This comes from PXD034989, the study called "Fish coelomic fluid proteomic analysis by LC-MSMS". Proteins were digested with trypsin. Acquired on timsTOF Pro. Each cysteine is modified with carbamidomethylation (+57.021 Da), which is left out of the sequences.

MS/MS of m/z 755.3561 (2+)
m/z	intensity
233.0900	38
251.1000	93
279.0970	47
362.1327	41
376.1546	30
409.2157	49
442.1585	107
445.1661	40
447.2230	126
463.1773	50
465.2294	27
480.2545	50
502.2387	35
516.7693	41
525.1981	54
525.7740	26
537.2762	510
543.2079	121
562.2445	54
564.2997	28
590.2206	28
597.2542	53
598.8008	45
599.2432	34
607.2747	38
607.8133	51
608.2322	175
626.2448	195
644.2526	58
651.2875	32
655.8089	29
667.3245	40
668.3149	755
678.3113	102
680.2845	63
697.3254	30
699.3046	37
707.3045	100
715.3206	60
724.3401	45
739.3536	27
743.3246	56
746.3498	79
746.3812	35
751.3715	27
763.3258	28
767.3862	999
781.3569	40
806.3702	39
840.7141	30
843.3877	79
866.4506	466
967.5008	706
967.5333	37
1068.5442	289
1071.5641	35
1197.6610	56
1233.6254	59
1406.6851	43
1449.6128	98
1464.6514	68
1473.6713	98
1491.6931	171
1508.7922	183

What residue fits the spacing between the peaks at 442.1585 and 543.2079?
The spacing comes out at 101.0494. That corresponds to threonine (T), residue mass 101.0477.

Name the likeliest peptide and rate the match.
#1 YDYTTVVMGASFR | very strong

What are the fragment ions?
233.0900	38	unknown
251.1000	93	a2
279.0970	47	b2
362.1327	41	unknown
376.1546	30	unknown
409.2157	49	y3
442.1585	107	b3
445.1661	40	unknown
447.2230	126	unknown
463.1773	50	unknown
465.2294	27	internal-YTTV
480.2545	50	y4
502.2387	35	unknown
516.7693	41	unknown
525.1981	54	b4-H2O
525.7740	26	y10-H2O 2+
537.2762	510	y5
543.2079	121	b4
562.2445	54	unknown
564.2997	28	unknown
590.2206	28	unknown
597.2542	53	unknown
598.8008	45	unknown
599.2432	34	unknown
607.2747	38	unknown
607.8133	51	unknown
608.2322	175	unknown
626.2448	195	b5-H2O
644.2526	58	b5
651.2875	32	y6-NH3
655.8089	29	unknown
667.3245	40	unknown
668.3149	755	y6
678.3113	102	unknown
680.2845	63	unknown
697.3254	30	unknown
699.3046	37	unknown
707.3045	100	unknown
715.3206	60	unknown
724.3401	45	unknown
739.3536	27	unknown
743.3246	56	b6
746.3498	79	precursor-H2O 2+
746.3812	35	unknown
751.3715	27	unknown
763.3258	28	unknown
767.3862	999	y7
781.3569	40	unknown
806.3702	39	unknown
840.7141	30	unknown
843.3877	79	unknown
866.4506	466	y8
967.5008	706	y9
967.5333	37	unknown
1068.5442	289	y10
1071.5641	35	unknown
1197.6610	56	unknown
1233.6254	59	unknown
1406.6851	43	unknown
1449.6128	98	unknown
1464.6514	68	unknown
1473.6713	98	unknown
1491.6931	171	unknown
1508.7922	183	unknown

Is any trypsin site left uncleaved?
Zero.

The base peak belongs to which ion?
m/z 767.3862 is y7: the last 7 residues (VMGASFR), charge 1+.

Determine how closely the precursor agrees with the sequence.
Using the theoretical m/z of 755.3558, one obtains an error of +0.5 ppm.